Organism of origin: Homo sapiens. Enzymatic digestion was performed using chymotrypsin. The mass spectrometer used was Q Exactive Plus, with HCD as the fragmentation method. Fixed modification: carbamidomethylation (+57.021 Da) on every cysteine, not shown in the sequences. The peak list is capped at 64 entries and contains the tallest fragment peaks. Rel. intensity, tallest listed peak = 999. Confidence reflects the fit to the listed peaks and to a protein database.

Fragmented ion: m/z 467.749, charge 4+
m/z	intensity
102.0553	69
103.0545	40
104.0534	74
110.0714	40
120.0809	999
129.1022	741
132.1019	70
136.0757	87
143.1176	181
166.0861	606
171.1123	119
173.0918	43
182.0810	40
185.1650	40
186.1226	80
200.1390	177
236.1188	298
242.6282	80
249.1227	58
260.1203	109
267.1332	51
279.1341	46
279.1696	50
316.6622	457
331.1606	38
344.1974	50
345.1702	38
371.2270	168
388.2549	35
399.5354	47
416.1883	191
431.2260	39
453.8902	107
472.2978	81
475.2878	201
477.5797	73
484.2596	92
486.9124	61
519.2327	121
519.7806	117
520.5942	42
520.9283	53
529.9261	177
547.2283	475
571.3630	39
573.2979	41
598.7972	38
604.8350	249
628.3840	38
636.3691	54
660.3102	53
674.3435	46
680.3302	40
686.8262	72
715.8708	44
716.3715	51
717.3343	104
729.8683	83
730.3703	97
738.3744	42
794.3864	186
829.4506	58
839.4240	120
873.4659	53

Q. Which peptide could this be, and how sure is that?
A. SGRDMIGIAKTGSGKTAAF (prob. 99%)

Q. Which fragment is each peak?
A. y1 at 166.0861, y8 at 738.3744, y9 at 839.4240, y10(2+) at 484.2596, y11(2+) at 519.7806, y13(2+) at 604.8350, b4 at 416.1883, b5 at 547.2283, b6 at 660.3102, b7 at 717.3343, a5 at 519.2327, M immonium at 104.0534, F immonium at 120.0809

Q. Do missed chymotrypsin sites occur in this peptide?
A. Missed sites: 0.

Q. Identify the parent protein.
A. ATP-dependent RNA helicase DDX42 (DDX42, Q86XP3), residues 289 to 307.

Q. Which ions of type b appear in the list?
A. b4, b5, b6 and b7.